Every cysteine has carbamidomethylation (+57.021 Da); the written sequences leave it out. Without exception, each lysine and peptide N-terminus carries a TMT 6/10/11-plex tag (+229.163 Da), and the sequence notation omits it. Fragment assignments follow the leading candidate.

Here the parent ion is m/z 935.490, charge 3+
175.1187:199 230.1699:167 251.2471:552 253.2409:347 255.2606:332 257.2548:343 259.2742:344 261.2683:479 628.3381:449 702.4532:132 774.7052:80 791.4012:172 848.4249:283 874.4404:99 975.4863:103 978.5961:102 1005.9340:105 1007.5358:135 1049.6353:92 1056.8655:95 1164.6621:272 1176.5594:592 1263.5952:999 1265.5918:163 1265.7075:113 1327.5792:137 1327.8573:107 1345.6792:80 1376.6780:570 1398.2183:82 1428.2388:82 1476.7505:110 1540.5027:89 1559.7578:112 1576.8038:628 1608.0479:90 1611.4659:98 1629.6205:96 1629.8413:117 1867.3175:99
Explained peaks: 175.12: y1 | 230.17: tag ion | 628.34: y6 | 702.45: b2 | 791.40: y7 | 874.44: y8-CH4SO | 975.49: y9-CH4SO | 978.60: b4 | 1007.54: b15²⁺ | 1049.64: b5 | 1164.66: b6 | 1176.56: y12-CH4SO | 1263.60: y13-CH4SO | 1265.71: b7 | 1327.58: y13 | 1376.68: y14-CH4SO
Top candidate: KDLYAN(deam)TVLSGGSTM(ox)YPGIADR
How sure: 90%
Elemental formula: C117[13C]8H200N28[15N]2O40S
Cleavages seen: 9 of 21

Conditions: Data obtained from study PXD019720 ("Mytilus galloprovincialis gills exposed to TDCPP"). The sample is from Mytilus galloprovincialis. Conditions of this sample: run type: fraction series; material: gills; mixed conditions: control, solvent control (acetone) and TDCPP 10 µg/L at 7 and 28 days; extract: high pH reversed-phase peptide fraction; fraction: fraction 5. Protease for the digest: trypsin. Analysis was carried out on LTQ Orbitrap Elite.